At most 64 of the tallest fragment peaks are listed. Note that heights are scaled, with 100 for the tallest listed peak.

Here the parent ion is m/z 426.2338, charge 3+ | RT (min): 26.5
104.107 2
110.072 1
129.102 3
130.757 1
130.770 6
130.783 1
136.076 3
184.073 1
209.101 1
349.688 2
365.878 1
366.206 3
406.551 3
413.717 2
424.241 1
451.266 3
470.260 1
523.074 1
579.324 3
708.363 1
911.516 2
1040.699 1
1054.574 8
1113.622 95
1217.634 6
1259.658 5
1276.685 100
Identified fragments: imm. Y = 136.076; b5++ = 349.688; b6++ = 413.717; b3-NH3+ = 424.241; y3+ = 451.266; b7++ = 470.260; y4+ = 579.324; y5+ = 708.363; precursor+ = 1276.685
Proposed sequence: RRQQEQLRY [0.90]
Mods: none
Formula: C53H89N21O16
Monoisotopic mass: 1275.6796 Da
Intensity explained: 46%
Taxon: Homo sapiens

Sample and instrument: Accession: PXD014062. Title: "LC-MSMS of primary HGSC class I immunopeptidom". In terms of species, the sample is from Homo sapiens. No digest: the peptides were measured without adding a protease. The instrument in this experiment was Q Exactive HF.